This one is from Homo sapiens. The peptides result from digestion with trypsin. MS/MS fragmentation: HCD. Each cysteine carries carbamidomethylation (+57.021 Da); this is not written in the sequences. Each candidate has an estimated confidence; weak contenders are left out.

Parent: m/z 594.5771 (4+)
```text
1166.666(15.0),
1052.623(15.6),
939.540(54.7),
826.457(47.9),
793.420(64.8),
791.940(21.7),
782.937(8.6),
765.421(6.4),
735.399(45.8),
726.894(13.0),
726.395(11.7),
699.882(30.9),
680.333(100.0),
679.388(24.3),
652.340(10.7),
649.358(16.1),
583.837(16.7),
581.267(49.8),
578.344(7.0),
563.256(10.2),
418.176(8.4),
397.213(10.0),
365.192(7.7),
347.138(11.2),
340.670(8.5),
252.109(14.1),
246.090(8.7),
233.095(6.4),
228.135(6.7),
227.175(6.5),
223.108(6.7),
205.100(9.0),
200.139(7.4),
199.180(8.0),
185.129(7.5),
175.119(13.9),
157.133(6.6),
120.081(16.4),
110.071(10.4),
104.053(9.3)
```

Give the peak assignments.
175.12: y1 +R
578.34: y4 +QFK
679.39: y5 +T
826.46: y6 +F
939.54: y7 +L
1052.62: y8 +I
1166.67: y9 +N
583.84: y9(2+)
649.36: y10(2+) +M
699.88: y11(2+) +T
735.40: y12(2+) +A
791.94: y13(2+) +L
252.11: b2 +HN
365.19: b3 +L
581.27: b5 +SE
680.33: b6 +V
340.67: b6(2+)
793.42: b7 +L
397.21: b7(2+)
726.40: y12-H2O(2+)
782.94: y13-H2O(2+)
563.26: b5-H2O
652.34: a6
765.42: a7
157.13: int(LA-CO)
185.13: int(LA)
199.18: int(LL-CO)
200.14: int(NL-CO)
205.10: int(TM-CO)
227.18: int(LL)
228.14: int(NL)
233.10: int(TM)
246.09: int(MN)
347.14: int(TMN)
418.18: int(ATMN)
104.05: imm. M
110.07: imm. H
120.08: imm. F
726.89: y12-H2O(2+)+i

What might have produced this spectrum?
HNLSEVLLATMNILFTQFKR
Confidence: confident

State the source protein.
Nuclear pore complex protein Nup93 (NUP93, Q8N1F7), residues 743 to 762.

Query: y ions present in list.
y1, y4, y5, y6, y7, y8, y9, y10, y11, y12 and y13.

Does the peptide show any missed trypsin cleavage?
1 (after K19).

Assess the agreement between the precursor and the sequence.
Against the calculated m/z of 594.5781, the error is -1.6 ppm.